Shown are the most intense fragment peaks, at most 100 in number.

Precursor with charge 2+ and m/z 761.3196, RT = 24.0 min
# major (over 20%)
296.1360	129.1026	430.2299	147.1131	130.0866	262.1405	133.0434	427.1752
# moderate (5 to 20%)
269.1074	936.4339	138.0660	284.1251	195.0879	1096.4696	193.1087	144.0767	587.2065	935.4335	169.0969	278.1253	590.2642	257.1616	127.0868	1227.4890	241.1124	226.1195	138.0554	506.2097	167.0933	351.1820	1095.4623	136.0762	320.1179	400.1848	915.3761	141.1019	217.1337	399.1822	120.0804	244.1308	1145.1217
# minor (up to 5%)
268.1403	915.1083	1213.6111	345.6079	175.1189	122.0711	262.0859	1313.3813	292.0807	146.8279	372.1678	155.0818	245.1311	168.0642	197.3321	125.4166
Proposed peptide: TGHMC(cam)PFTC(cam)PADK
How sure: firm, 99%
Lower-ranked matches: none close
Mods: carbamidomethylation on C5 and carbamidomethylation on C9 | Formula: C63H96N18O20S3 | Calculated monoisotopic mass: 1520.6210 Da | Error: +2.4 ppm | Intensity explained: 72% | Bonds covered: 7 of 12 | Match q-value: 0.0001 | From protein: Mucin-5AC (MUC5AC, P98088) | Position in protein: 5208-5220 | Organism: Homo sapiens | Order not shown by the fragments: T1-H3, P6-T8, P10-A11
Fragment matches: 120.0804 = immonium F; 129.1026 = y1-H2O; 130.0866 = y1-NH3; 133.0434 = immonium C(cam); 141.1019 = int(PA-CO); 147.1131 = y1; 167.0933 = int(GH-CO); 169.0969 = int(PA); 195.0879 = int(GH); 217.1337 = int(PF-CO); 241.1124 = int(HM-CO); 244.1308 = y2-H2O; 245.1311 = int(PF); 262.0859 = int(TC(cam)); 262.1405 = y2; 268.1403 = a3; 269.1074 = int(HM); 278.1253 = b3-H2O; 284.1251 = int(PAD); 292.0807 = int(MC(cam)); 296.1360 = b3; 399.1822 = a4; 427.1752 = b4; 430.2299 = y4; 506.2097 = int(C(cam)PFT); 587.2065 = b5; 590.2642 = y5; 935.4335 = y8; 1095.4623 = y9

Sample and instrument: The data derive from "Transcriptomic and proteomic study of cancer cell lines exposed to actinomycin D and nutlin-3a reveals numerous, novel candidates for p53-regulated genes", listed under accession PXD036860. Material from Homo sapiens was analysed. Sample conditions: strain: A549; time: 48 h; medium: DMEM + 10% FBS 24 h, then serum-free DMEM 24 h. Digestion: trypsin. Peptides were fragmented with HCD and the spectra were recorded on Q Exactive.